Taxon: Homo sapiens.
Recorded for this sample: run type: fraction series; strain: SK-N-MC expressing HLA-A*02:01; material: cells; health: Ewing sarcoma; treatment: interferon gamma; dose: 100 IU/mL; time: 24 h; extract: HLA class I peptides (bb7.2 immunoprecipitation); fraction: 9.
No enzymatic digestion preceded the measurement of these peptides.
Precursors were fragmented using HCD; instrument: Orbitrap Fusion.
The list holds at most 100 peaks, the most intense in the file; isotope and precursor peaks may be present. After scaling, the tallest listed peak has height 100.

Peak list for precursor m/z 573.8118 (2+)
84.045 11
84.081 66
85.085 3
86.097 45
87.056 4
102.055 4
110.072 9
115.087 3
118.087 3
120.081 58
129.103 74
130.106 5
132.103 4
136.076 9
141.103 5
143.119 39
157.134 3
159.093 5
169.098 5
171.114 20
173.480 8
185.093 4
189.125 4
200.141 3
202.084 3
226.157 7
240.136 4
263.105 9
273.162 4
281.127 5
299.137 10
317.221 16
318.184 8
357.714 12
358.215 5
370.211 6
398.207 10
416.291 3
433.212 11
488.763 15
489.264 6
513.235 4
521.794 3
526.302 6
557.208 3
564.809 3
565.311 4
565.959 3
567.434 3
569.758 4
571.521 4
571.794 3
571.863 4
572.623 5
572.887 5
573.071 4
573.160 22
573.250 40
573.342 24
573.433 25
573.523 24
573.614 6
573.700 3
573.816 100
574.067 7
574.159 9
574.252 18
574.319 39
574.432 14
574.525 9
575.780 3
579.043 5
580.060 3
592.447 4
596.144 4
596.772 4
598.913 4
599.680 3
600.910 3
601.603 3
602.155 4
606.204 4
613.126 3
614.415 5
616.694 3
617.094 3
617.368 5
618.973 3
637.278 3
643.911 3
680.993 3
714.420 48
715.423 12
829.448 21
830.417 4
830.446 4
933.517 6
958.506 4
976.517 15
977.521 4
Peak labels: 573.816: prec(2+); 84.081: immonium K-NH3; 120.081: immonium F; 714.420: y7; 86.097: immonium L/I; 143.119: a2; 829.448: y8; 171.114: b2; 317.221: y3; 488.763: y9(2+); 976.517: y9; 357.714: y7(2+); 715.423: y7+i; 433.212: b4; 299.137: internal PSN; 398.207: internal PSNV; 263.105: internal FD; 318.184: b3; 526.302: internal PSNVK; 489.264: y9(2+)+i; 358.215: y7(2+)+i; 281.127: internal PSN-H2O; 617.368: y6; 830.446: y8+i; 977.521: y9+i; 958.506: b9; 830.417: b8; 132.103: y1; 189.125: y2; 87.056: immonium N; 185.093: internal PS; 85.085: immonium K-NH3+i; 202.084: internal SN; 416.291: y4; 564.809: prec-H2O(2+)
Putative peptide: GLFDPSNVKGL
Match confidence: 0.99
Elemental formula: C52H83N13O16 | Theoretical neutral mass: 1145.6081 Da | Error: +0.8 ppm | Intensity explained: 52% | Bonds covered: 8 of 10 | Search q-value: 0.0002 | Precursor neutral mass: 1145.609 Da